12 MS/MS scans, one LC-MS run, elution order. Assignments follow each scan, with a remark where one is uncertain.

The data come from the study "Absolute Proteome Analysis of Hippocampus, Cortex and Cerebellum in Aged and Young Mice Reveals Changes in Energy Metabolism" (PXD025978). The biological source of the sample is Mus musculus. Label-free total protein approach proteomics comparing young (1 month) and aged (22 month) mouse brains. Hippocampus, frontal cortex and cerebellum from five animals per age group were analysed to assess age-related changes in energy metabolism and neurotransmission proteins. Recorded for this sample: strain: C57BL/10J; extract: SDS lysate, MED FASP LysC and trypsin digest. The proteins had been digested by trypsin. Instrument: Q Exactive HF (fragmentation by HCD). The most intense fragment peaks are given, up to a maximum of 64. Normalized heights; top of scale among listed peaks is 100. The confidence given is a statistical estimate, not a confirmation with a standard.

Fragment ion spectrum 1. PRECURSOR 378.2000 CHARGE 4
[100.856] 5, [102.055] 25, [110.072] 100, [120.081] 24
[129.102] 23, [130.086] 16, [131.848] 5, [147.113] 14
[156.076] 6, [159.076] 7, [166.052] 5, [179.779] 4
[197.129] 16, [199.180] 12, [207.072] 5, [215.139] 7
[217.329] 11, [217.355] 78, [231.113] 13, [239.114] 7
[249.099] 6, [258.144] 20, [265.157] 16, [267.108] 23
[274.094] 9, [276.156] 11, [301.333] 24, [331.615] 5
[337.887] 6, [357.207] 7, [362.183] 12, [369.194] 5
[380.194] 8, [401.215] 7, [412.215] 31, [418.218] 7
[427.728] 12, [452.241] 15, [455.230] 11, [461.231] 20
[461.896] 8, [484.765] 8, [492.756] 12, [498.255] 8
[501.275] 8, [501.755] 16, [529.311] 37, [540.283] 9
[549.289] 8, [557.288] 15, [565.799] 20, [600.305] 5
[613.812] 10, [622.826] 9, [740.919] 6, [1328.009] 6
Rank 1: HELENLRARDEK
Certainty: high
Close rivals: none close
Chemical formula: C62H104N22O22
Assignments: 102.055 = E immonium | 110.072 = H immonium | 129.102 = y1-H2O | 130.086 = y1-NH3 | 147.113 = y1 | 239.114 = a2 | 249.099 = b2-H2O | 258.144 = y2-H2O | 267.108 = b2 | 276.156 = y2 | 362.183 = b3-H2O | 380.194 = b3 | 412.215 = b10+++ | 455.230 = b11+++ | 501.275 = y8++ | 557.288 = y9-NH3++ | 565.799 = y9++ | 600.305 = y5-H2O

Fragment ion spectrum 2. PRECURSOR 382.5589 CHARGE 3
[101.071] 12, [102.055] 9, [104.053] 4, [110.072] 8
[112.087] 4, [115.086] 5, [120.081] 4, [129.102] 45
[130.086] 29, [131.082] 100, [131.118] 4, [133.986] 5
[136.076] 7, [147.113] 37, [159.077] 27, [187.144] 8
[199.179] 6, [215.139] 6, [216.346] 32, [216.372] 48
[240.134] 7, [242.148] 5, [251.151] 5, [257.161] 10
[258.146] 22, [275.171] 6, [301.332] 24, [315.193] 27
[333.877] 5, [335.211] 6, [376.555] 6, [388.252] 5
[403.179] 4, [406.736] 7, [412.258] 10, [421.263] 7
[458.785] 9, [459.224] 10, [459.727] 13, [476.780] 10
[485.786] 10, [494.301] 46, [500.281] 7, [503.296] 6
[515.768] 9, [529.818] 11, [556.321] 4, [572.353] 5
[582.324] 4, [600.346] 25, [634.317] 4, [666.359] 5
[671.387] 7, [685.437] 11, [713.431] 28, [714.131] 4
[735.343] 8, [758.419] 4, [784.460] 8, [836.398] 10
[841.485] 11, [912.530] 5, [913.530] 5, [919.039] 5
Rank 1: SAATRATVLQK
Certainty: high
Close rivals: none close
Chemical formula: C48H88N16O16
Assignments: 101.071 = Q immonium | 112.087 = R-NH3 immonium | 129.102 = y1-H2O | 130.086 = y1-NH3 | 131.082 = a2 | 147.113 = y1 | 159.077 = b2 | 257.161 = y2-H2O | 258.146 = y2-NH3 | 275.171 = y2 | 376.555 = precursor-H2O+++ | 388.252 = y3 | 458.785 = y8++ | 485.786 = y9-NH3++ | 494.301 = y9++ | 500.281 = b10++ | 529.818 = y10++ | 758.419 = b8

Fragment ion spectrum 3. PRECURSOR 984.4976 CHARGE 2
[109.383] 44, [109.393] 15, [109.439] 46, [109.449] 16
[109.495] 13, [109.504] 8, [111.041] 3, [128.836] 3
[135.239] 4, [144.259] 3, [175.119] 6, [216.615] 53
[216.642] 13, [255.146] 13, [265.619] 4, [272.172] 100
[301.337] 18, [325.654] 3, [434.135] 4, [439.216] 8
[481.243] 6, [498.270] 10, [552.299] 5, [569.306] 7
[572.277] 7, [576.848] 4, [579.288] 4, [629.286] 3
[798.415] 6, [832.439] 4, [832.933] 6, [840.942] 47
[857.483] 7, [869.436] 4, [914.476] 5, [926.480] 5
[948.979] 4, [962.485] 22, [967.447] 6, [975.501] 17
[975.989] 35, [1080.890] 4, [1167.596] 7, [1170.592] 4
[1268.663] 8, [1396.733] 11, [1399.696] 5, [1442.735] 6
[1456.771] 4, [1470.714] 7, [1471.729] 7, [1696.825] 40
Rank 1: unassigned

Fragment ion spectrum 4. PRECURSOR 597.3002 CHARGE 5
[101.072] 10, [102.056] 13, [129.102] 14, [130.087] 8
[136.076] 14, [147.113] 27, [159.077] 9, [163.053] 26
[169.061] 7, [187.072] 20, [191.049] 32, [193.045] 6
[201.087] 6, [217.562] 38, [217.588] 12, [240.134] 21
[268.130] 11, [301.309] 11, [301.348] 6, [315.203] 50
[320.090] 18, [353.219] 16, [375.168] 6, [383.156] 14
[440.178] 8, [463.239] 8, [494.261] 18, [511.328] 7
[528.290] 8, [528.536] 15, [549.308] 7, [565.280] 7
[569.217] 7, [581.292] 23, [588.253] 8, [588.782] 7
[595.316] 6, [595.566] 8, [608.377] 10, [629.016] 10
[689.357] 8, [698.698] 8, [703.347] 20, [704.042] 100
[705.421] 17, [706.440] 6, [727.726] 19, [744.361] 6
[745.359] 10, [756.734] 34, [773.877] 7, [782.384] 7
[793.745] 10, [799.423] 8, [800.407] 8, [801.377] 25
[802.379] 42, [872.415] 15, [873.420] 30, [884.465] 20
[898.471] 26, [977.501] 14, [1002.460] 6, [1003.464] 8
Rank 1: EGVDGEQSAPETRTQSRHPSQPPPVPAK
Certainty: high
Close rivals: none close
Chemical formula: C125H200N40O45
Assignments: 101.072 = Q immonium | 102.056 = a1 | 129.102 = y1-H2O | 130.087 = y1-NH3 | 147.113 = y1 | 159.077 = a2 | 169.061 = b2-H2O | 187.072 = b2 | 268.130 = b3-H2O | 315.203 = y3 | 353.219 = y7++ | 383.156 = b4-H2O | 440.178 = b5-H2O | 511.328 = y5 | 569.217 = b6-H2O | 608.377 = y6 | 704.042 = y19+++ | 705.421 = y7 | 727.726 = y20+++ | 756.734 = y21+++ | 799.423 = y22+++
Likely also present: SCEAGYSPSYK/2 at m/z 596.25, with 191.049 = b2 | 320.090 = b3 | 494.261 = y4 | 581.292 = y5 | 744.361 = y6 | 801.377 = y7 | 872.415 = y8

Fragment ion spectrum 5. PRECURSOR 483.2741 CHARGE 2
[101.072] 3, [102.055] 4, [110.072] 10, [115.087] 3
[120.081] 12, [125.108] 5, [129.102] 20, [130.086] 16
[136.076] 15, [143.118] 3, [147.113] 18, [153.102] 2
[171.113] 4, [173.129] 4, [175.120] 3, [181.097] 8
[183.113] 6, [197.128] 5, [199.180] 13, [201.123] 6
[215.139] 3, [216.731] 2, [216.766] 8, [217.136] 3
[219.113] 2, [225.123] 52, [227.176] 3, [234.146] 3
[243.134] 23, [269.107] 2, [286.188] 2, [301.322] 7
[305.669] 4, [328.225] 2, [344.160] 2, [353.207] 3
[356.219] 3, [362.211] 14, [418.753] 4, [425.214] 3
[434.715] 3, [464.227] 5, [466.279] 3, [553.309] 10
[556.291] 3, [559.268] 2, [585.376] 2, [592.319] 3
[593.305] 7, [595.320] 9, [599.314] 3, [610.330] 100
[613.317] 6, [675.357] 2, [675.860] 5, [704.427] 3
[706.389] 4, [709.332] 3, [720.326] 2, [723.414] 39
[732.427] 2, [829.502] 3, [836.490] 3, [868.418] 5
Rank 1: (+42.01)-SLLGSYRK
Certainty: high
Close rivals: none close
Chemical formula: C43H72N12O13
Assignments: 102.055 = a1 | 129.102 = y1-H2O | 130.086 = y1-NH3 | 136.076 = Y immonium | 143.118 = internal LG-CO | 147.113 = y1 | 171.113 = internal LG | 199.180 = internal LL-CO | 215.139 = a2 | 225.123 = b2-H2O | 227.176 = internal LL | 243.134 = b2 | 286.188 = y2-NH3 | 305.669 = y5++ | 328.225 = a3 | 353.207 = y6-H2O++ | 356.219 = b3 | 362.211 = y6++ | 418.753 = y7++ | 464.227 = internal GSYR | 466.279 = y3 | 553.309 = y4 | 592.319 = y5-H2O | 593.305 = y5-NH3 | 610.330 = y5 | 706.389 = y6-NH3 | 723.414 = y6

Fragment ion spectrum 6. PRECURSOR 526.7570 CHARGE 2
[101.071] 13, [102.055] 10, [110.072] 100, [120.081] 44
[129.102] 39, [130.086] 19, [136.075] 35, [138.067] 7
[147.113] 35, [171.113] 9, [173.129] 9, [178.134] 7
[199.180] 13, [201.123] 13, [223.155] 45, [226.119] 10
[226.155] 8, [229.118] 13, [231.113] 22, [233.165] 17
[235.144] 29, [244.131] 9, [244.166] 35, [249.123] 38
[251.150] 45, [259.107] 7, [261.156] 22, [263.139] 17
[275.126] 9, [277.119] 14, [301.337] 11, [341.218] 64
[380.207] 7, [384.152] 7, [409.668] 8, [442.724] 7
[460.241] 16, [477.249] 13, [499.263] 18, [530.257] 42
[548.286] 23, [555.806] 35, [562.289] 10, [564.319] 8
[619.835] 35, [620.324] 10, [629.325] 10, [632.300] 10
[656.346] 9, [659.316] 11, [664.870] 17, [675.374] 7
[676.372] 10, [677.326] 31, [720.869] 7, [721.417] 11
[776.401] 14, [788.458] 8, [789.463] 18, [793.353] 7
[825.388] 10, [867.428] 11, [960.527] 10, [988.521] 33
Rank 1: EFVEACLNK
Certainty: high
Close rivals: none close
Chemical formula: C46H73N11O15S
Assignments: 102.055 = a1 | 120.081 = F immonium | 129.102 = y1-H2O | 130.086 = y1-NH3 | 147.113 = y1 | 244.131 = y2-NH3 | 249.123 = a2 | 259.107 = b2-H2O | 261.156 = y2 | 277.119 = b2 | 477.249 = y4 | 548.286 = y5 | 659.316 = y6-H2O | 677.326 = y6 | 776.401 = y7

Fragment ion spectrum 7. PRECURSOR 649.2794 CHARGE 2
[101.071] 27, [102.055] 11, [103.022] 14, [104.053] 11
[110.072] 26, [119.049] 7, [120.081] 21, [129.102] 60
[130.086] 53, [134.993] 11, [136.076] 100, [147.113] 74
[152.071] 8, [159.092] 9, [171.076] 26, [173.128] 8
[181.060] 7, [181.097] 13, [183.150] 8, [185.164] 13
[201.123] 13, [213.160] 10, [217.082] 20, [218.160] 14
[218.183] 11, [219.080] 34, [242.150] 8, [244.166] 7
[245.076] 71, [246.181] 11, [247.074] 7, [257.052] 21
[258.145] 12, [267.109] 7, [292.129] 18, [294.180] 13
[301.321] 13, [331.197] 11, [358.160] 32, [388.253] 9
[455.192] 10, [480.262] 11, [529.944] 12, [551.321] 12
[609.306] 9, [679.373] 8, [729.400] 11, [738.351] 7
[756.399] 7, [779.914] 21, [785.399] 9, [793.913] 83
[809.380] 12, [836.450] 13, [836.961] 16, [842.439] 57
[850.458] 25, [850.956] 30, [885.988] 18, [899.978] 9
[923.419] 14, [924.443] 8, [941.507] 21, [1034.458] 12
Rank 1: not identified
Several fragments fit a peptide of similar m/z: DELVYQYLQK/2 at m/z 649.84, with 147.113 = y1 | 245.076 = b2 | 358.160 = b3 | 388.253 = y3 | 551.321 = y4 | 679.373 = y5 | 842.439 = y6 | 941.507 = y7

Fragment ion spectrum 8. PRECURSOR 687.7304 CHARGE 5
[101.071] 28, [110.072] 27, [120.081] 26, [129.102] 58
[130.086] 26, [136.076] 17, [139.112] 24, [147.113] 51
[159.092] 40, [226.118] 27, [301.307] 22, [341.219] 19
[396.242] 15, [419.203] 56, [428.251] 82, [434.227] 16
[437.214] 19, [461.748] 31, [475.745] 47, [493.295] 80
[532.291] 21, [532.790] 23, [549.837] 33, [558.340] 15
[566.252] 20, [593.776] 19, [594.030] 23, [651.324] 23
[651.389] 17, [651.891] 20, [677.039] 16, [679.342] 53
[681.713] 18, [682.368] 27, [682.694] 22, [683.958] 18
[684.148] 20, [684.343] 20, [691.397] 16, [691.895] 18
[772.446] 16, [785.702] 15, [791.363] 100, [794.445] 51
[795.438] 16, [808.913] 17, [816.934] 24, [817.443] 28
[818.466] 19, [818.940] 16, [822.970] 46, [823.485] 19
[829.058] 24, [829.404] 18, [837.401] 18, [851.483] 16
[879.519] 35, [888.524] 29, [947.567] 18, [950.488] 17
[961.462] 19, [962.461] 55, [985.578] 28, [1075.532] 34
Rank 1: DEIRHWILPQDYDHAQAEARHLVYESDK
Certainty: low
Close rivals: none close
Assignments: 101.071 = Q immonium | 110.072 = H immonium | 129.102 = y1-H2O | 130.086 = y1-NH3 | 136.076 = Y immonium | 147.113 = y1 | 159.092 = W immonium | 419.203 = b6++ | 475.745 = b7++ | 532.291 = b8++ | 532.790 = b8++ isotope | 651.324 = b5 | 684.343 = precursor-NH3^5 | 791.363 = y20+++ | 808.913 = y14++ | 829.058 = y21+++ | 837.401 = b6 | 950.488 = b7
Likely also present: LEGHELPADLPPHLIPPSK/3 at m/z 687.38, with 428.251 = y4 | 437.214 = b4 | 679.342 = b6 | 962.461 = b9 | 985.578 = y9

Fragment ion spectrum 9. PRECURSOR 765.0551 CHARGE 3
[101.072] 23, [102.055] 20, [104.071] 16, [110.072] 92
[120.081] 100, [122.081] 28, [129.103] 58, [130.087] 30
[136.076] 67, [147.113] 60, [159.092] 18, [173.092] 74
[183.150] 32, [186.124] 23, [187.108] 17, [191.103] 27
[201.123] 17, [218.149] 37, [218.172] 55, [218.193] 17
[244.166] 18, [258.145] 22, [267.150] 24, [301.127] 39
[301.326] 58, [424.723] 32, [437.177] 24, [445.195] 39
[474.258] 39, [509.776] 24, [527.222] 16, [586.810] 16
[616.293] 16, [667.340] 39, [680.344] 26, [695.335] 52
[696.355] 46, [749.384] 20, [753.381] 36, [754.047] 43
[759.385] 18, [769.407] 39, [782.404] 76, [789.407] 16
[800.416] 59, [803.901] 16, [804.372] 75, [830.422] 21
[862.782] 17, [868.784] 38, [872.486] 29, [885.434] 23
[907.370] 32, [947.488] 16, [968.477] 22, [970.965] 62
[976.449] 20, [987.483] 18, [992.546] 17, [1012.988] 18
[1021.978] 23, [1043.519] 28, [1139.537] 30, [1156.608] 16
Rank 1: not identified

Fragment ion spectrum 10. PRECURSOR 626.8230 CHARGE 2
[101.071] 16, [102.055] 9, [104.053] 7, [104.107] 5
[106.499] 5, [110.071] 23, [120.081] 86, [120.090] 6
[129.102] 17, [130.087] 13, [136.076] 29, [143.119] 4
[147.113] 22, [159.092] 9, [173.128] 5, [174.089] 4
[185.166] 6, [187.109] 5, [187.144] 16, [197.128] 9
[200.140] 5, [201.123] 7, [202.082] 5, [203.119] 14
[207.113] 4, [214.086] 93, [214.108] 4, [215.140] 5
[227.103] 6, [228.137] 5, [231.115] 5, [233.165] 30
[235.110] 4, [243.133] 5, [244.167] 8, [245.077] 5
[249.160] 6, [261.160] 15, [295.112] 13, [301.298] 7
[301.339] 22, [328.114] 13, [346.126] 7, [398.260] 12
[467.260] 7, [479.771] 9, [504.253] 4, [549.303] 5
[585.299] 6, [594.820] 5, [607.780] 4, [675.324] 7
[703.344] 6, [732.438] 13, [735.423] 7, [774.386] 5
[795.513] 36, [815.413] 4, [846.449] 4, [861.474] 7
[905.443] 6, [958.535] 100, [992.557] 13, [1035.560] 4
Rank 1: no reliable match

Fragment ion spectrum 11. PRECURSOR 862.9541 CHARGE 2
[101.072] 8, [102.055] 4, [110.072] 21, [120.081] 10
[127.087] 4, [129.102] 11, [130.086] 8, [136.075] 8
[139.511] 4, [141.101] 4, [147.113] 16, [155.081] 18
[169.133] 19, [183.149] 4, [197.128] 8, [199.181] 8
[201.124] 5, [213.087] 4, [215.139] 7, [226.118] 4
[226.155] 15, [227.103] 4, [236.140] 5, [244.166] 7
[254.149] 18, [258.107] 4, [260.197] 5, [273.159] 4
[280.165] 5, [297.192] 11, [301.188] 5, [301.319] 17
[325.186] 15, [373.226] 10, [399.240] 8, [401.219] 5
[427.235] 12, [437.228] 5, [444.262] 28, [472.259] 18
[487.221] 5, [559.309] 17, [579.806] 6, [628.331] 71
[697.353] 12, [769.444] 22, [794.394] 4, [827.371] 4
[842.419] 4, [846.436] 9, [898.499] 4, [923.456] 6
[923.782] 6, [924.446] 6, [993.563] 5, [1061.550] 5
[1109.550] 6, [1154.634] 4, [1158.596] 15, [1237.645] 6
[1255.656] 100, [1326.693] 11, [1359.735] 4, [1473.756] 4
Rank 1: unassigned

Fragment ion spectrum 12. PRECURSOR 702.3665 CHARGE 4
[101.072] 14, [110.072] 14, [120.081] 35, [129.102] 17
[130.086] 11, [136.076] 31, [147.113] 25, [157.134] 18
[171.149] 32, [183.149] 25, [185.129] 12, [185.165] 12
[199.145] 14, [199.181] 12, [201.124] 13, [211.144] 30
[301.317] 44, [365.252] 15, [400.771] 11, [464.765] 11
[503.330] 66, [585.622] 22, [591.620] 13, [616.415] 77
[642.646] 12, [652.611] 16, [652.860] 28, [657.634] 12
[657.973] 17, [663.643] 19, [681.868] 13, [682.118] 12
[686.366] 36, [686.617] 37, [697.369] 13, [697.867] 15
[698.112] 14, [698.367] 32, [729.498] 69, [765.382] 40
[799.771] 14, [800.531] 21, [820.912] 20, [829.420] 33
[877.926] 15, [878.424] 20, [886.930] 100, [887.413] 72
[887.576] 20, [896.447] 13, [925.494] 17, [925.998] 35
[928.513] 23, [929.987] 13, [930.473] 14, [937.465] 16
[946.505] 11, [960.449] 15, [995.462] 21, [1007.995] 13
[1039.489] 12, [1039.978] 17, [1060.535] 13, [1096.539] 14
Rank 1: unassigned